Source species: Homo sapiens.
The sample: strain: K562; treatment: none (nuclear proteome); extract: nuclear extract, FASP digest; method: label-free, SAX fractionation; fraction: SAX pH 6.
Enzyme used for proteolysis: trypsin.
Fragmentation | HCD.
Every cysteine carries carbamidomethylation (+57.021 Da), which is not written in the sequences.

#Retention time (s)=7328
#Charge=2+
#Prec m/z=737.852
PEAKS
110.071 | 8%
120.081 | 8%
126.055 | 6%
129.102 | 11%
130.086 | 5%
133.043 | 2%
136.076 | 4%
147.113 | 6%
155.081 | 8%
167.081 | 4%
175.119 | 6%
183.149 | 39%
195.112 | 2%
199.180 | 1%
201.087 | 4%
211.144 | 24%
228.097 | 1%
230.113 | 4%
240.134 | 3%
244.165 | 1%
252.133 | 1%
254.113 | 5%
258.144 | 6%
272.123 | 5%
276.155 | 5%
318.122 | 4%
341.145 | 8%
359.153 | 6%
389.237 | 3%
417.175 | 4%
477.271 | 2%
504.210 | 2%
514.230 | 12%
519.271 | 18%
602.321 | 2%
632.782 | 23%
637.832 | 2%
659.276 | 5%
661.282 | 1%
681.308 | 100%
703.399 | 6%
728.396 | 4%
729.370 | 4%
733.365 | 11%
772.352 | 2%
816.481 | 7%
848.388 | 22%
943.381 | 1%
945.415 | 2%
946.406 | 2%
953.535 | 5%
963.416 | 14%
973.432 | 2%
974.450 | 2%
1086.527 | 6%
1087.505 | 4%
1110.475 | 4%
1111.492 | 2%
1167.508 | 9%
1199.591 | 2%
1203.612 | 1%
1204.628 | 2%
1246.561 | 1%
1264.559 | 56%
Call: LPPGFN[Deamidated]DVDALCR - very strong
Modifications: deamidation on N6
Molecular formula: C64H99N17O21S
Explained intensity: 69%
Protein: Ribonucleoprotein PTB-binding 1 (RAVER1, Q8IY67)
Location: 228-240
Residues the ladder does not order: V8-D9, A10-C12
Peaks accounted for: 120.081 = imm. F, 133.043 = imm. C(cam), 155.081 = int PG, 175.119 = y1, 183.149 = a2, 195.112 = int PP, 211.144 = b2, 252.133 = int PPG, 318.122 = y2-NH3, 417.175 = int PGFN[Deamidated], 514.230 = int PPGFN[Deamidated], 519.271 = y4, 632.782 = y11 2+, 681.308 = y12 2+, 733.365 = y6, 848.388 = y7, 945.415 = y8-H2O, 963.416 = y8, 1110.475 = y9, 1167.508 = y10, 1246.561 = y11-H2O, 1264.559 = y11